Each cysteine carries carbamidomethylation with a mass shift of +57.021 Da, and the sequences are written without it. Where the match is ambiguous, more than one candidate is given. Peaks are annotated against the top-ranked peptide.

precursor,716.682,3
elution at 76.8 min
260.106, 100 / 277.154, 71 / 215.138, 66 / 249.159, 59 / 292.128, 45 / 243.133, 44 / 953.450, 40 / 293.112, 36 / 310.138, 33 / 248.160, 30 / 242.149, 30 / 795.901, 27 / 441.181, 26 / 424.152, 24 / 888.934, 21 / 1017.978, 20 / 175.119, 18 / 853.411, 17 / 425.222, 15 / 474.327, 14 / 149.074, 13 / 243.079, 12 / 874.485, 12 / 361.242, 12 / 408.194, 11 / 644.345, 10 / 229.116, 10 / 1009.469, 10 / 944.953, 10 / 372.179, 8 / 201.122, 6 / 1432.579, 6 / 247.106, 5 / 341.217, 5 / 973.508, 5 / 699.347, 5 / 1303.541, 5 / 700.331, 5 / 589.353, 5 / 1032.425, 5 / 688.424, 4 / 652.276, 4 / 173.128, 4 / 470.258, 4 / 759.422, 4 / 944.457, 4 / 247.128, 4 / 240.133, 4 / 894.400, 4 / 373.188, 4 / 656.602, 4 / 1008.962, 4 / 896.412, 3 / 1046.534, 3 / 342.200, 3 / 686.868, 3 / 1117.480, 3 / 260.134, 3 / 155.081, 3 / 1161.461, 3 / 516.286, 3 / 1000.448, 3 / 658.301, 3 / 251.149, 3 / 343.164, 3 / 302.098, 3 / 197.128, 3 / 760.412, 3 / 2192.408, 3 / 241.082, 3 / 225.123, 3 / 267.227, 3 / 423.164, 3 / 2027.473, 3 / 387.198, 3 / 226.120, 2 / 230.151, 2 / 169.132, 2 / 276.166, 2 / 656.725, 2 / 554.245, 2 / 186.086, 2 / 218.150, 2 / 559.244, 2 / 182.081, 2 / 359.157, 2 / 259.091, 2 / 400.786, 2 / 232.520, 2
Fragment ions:
248.16	y2 +TK
361.24	y3 +L
474.33	y4 +L
589.35	y5 +D
688.42	y6 +V
874.49	y8 +GE
1046.53	y10 +GD
795.90	y15^2
853.41	y16^2 +N[Deamidated]
888.93	y17^2 +A
953.45	y18^2 +E
1017.98	y19^2 +E
243.13	b2 +IE
372.18	b3 +E
894.40	b17^2
230.15	y2-H2O
944.46	y18-H2O^2
1008.96	y19-H2O^2
1009.47	y19-NH3^2
225.12	b2-H2O
215.14	a2
302.10	DGE internal
342.20	DLL internal
387.20	RET internal
Candidate peptides:
  IEEAN[Deamidated]GRETTGDGEVDLLTK: 99%
Modifications: deamidation on N5; Formula: C88H146N24O38; Explained intensity: 34%; Source protein: ATP-binding cassette sub-family F member 2 (Abcf2, Q99LE6); Precursor neutral mass: 2147.024 Da; Residues the ladder does not order: G6-T10, G11-D12, G13-E14, T19-K20

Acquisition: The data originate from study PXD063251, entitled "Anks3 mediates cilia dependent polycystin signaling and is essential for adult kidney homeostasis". Sample: Mus musculus. Proteins were digested with trypsin. The experiment used Q Exactive Plus as its mass spectrometer.